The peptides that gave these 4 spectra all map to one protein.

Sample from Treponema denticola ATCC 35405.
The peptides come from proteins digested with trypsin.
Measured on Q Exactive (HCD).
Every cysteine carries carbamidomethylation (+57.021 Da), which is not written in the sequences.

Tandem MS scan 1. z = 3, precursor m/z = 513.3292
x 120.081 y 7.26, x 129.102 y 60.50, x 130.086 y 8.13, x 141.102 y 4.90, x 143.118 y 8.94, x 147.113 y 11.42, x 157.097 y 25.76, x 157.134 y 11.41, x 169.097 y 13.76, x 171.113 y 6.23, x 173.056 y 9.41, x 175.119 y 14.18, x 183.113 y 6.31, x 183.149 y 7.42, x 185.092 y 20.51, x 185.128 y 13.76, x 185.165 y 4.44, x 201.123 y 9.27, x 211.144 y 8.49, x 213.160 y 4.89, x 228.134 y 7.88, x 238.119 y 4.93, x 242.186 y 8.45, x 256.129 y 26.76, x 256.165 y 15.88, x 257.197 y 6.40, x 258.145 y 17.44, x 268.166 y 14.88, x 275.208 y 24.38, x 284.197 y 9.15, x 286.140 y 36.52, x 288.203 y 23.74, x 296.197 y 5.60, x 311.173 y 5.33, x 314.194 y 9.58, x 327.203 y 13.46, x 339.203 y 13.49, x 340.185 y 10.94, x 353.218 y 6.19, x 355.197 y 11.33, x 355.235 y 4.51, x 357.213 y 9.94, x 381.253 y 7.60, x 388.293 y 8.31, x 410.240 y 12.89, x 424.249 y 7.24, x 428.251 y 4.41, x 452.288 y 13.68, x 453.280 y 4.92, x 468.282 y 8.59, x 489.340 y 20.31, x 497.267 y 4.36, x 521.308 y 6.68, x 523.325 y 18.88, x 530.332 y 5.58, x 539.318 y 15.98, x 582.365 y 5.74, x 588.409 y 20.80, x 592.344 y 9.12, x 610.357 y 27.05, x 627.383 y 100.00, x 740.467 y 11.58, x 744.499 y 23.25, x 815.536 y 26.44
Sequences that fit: {"SPAVLAAIAGVVTIKK": "99%"}
Peak identities: y1 = 147.11 | y2 = 275.21 | y3 = 388.29 | y4 = 489.34 | y5 = 588.41 | y7 = 744.50 | y8 = 815.54 | b2 = 185.09 | b3 = 256.13 | b4 = 355.20 | b5 = 468.28 | b6 = 539.32 | b7 = 610.36 | y1-18 = 129.10 | y1-17 = 130.09 | y2-18 = 257.20 | b3-18 = 238.12 | b6-18 = 521.31 | b7-18 = 592.34 | a2 = 157.10 | a3 = 228.13 | a4 = 327.20 | a7 = 582.37 | int(LAA) = 256.17 | int(PAV) = 268.17 | int(AVL) = 284.20 | int(AVLA) = 355.24 | int(GVVT) = 357.21 | int(PAVL) = 381.25 | int(PAVLA) = 452.29 | int(PAVLAA) = 523.33

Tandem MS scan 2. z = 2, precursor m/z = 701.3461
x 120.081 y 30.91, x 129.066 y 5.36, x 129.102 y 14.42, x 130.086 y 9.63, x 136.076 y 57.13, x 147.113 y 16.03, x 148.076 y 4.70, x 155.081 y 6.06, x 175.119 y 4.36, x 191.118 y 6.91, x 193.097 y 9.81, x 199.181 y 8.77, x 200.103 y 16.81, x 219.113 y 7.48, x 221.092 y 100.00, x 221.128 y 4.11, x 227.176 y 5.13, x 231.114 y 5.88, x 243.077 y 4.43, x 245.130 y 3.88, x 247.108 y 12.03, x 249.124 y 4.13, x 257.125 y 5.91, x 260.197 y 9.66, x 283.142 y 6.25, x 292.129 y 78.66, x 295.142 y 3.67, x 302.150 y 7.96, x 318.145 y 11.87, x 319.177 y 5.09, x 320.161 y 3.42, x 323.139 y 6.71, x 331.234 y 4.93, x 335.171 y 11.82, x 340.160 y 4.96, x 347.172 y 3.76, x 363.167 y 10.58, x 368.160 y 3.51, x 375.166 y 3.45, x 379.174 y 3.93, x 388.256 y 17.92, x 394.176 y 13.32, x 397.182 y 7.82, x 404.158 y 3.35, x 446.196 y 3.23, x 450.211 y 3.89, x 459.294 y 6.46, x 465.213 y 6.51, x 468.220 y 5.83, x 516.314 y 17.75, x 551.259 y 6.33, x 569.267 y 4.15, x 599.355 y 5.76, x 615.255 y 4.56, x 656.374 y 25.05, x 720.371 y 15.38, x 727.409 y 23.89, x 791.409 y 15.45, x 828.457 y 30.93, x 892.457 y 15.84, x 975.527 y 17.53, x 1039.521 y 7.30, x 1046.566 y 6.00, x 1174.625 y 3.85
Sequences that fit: {"YGAAFTAGM(ox)GAGAIK": "99%"}
Peak identities: y1 = 147.11 | y2 = 260.20 | y3 = 331.23 | y4 = 388.26 | y5 = 459.29 | y6 = 516.31 | y8 = 720.37 | y9 = 791.41 | y10 = 892.46 | y11 = 1039.52 | b2 = 221.09 | b3 = 292.13 | b4 = 363.17 | y1-18 = 129.10 | y1-17 = 130.09 | y7-64 = 599.36 | y8-64 = 656.37 | y9-64 = 727.41 | y10-64 = 828.46 | y11-64 = 975.53 | y12-64 = 1046.57 | y14-64 = 1174.63 | a2 = 193.10 | a4 = 335.17 | int(GA) = 129.07 | int(AF-28) = 191.12 | int(GAA) = 200.10 | int(AF) = 219.11 | int(FT-28) = 221.13 | int(FT-18) = 231.11 | int(FT) = 249.12 | int(GAGA) = 257.13 | int(AFT-18) = 302.15 | int(AFT) = 320.16 | int(GAAF) = 347.17 | Imm-F = 120.08 | Imm-Y = 136.08

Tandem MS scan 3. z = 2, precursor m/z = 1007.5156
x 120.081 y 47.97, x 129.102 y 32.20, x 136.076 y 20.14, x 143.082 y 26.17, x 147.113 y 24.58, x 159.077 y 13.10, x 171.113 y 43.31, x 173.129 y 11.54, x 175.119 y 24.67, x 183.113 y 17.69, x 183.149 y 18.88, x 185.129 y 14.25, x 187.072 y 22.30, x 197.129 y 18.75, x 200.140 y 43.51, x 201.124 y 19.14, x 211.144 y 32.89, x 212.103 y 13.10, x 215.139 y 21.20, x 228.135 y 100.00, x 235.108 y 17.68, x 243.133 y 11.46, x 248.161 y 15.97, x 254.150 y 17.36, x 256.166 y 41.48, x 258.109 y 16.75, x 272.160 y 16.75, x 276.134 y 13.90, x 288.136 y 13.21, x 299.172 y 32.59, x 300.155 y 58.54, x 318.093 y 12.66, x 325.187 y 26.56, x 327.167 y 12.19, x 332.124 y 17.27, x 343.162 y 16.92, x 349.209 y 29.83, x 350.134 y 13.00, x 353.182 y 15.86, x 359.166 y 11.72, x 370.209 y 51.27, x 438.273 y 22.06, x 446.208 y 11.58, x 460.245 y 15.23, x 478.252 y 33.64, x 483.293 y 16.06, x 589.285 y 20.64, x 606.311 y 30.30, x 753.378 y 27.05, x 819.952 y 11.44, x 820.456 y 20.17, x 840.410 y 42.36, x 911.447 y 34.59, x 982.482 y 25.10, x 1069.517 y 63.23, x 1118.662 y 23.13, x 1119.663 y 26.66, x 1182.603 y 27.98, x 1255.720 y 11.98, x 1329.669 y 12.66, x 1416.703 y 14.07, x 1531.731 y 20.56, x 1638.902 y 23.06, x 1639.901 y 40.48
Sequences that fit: {"AALNIDSFISAASFQETTK": "99%"}
Peak identities: y1 = 147.11 | y2 = 248.16 | y3 = 349.21 | y4 = 478.25 | y5 = 606.31 | y6 = 753.38 | y7 = 840.41 | y8 = 911.45 | y9 = 982.48 | y10 = 1069.52 | y11 = 1182.60 | y12 = 1329.67 | y13 = 1416.70 | y14 = 1531.73 | b2 = 143.08 | b3 = 256.17 | b4 = 370.21 | b5 = 483.29 | y1-18 = 129.10 | y4-18 = 460.25 | y5-17 = 589.29 | b4-17 = 353.18 | int(ISA-18) = 254.15 | int(ISA) = 272.16 | int(ALN) = 299.17 | int(DSF-18) = 332.12 | int(NID) = 343.16 | int(DSF) = 350.13 | Imm-F = 120.08

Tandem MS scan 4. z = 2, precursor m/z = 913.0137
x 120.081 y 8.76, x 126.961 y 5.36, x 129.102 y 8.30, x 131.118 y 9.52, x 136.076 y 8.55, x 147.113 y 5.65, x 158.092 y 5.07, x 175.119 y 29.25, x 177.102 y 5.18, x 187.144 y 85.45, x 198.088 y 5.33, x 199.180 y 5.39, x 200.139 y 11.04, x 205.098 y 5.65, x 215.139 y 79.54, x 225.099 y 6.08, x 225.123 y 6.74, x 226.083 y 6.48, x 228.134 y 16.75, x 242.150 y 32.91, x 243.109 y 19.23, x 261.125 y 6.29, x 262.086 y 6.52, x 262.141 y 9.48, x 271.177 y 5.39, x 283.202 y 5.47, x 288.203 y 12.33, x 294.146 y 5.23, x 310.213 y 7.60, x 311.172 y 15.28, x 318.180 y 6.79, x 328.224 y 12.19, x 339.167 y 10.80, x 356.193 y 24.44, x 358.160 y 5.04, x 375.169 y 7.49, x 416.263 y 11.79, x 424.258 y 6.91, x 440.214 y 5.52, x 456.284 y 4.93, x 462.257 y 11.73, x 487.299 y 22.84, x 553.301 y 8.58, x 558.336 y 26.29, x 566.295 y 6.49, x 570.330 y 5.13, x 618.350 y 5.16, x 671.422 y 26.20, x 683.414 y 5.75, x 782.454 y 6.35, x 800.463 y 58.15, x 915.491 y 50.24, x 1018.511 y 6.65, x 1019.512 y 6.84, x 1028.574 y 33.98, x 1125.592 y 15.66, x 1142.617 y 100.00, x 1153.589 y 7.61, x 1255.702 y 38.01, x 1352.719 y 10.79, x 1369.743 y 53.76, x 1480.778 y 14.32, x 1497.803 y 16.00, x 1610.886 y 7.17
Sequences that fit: {"TLLQNINLDELAAQLR": "99%"}
Peak identities: y1 = 175.12 | y2 = 288.20 | y3 = 416.26 | y4 = 487.30 | y5 = 558.34 | y6 = 671.42 | y7 = 800.46 | y8 = 915.49 | y9 = 1028.57 | y10 = 1142.62 | y11 = 1255.70 | y12 = 1369.74 | y13 = 1497.80 | y14 = 1610.89 | b2 = 215.14 | b3 = 328.22 | b4 = 456.28 | b5 = 570.33 | b6 = 683.41 | y1-17 = 158.09 | y2-17 = 271.18 | y7-18 = 782.45 | y10-17 = 1125.59 | y12-17 = 1352.72 | y13-17 = 1480.78 | b3-18 = 310.21 | b5-17 = 553.30 | a2 = 187.14 | int(NI-28) = 200.14 | int(NI) = 228.13 | int(LQ) = 242.15 | int(QN) = 243.11 | int(LQN) = 356.19 | int(LDE) = 358.16

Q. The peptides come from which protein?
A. DNA-directed RNA polymerase subunit beta' (rpoC, Q73JJ8).

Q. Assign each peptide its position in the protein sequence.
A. YGAAFTAGMGAGAIK (162-176), TLLQNINLDELAAQLR (177-192), SPAVLAAIAGVVTIKK (1161-1176), AALNIDSFISAASFQETTK (1321-1339).

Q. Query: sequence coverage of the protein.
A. 5% coverage, from 66 of 1424 residues.